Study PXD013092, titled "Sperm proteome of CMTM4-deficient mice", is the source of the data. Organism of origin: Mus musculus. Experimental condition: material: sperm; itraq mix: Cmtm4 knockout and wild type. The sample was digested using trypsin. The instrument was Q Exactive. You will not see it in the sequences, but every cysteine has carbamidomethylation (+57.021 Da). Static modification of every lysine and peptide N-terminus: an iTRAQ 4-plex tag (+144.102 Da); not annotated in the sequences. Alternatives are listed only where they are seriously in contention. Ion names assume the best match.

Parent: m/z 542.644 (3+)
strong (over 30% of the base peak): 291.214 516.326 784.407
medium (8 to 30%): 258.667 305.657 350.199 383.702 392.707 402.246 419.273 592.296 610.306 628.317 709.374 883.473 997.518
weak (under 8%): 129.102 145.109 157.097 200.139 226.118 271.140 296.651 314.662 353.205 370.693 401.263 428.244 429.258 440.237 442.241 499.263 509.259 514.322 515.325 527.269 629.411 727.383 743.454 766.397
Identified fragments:
| m/z | ion |
|---|---|
| 291.21 | y1 |
| 419.27 | y2 |
| 516.33 | y3 |
| 258.67 | y3++ |
| 629.41 | y4 |
| 743.45 | y5 |
| 353.21 | b2 |
| 440.24 | b3 |
| 527.27 | b4 |
| 628.32 | b5 |
| 314.66 | b5++ |
| 727.38 | b6 |
| 784.41 | b7 |
| 392.71 | b7++ |
| 883.47 | b8 |
| 442.24 | b8++ |
| 997.52 | b9 |
| 499.26 | b9++ |
| 401.26 | y2-H2O |
| 402.25 | y2-NH3 |
| 509.26 | b4-H2O |
| 610.31 | b5-H2O |
| 305.66 | b5-H2O++ |
| 709.37 | b6-H2O |
| 766.40 | b7-H2O |
| 383.70 | b7-H2O++ |
| 129.10 | internal VG-CO |
| 157.10 | internal VG |
| 226.12 | internal PQ |
| 271.14 | internal GVN |
| 145.11 | tag ion |
Shortlist:
1. AHSSTVGVNLPQK, 0.99
PTMs: only the fixed ones; Calculated mass: 1624.9140 Da; Intensity explained: 89%; Cleavages seen: 11 of 12; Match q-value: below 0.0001; From protein: Phosphoglycerate kinase 2 (Pgk2, P09041); Measured neutral mass: 1624.910 Da